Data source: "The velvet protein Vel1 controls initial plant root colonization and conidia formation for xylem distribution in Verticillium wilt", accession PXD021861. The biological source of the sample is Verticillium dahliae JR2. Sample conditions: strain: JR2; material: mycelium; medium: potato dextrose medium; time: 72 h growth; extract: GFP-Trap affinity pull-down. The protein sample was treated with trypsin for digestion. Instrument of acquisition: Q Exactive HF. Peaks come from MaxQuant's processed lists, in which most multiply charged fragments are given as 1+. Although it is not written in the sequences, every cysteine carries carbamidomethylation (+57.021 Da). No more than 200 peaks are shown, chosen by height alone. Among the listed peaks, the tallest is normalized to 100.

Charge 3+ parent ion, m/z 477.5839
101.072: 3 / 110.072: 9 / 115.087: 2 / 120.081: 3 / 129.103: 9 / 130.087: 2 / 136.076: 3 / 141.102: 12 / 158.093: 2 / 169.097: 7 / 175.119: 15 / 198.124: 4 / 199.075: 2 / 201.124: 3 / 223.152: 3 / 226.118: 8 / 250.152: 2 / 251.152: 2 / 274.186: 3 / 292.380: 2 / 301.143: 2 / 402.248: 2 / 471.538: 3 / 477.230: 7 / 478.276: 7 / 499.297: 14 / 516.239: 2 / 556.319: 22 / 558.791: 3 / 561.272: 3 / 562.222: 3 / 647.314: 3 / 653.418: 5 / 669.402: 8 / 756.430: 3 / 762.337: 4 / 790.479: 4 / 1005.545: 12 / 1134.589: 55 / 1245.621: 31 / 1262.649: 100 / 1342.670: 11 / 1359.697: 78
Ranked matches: {"APQENISLGPQVR plus a sodium ion in place of a proton (+21.982 Da), site not determined": "90%"}
Protein: 40S ribosomal protein S14 (BJF96_g1594, A0A2J8EM92)
Protein positions: 10-22
Taxon: Verticillium dahliae
Peak assignments:
101.07 imm Q
141.10 a2+
158.09 y1-NH3+
169.10 b2+
175.12 y1+
198.12 internal PQ-CO
201.12 internal IS
226.12 internal PQ
250.15 y4++
274.19 y2+
402.25 y3+
499.30 y4+
556.32 y5+
558.79 y10-H2O++
562.22 b5+
669.40 y6+
756.43 y7+
762.34 b7+
1134.59 y10+
1245.62 y11-NH3+
1262.65 y11+
1342.67 y12-NH3+
1359.70 y12+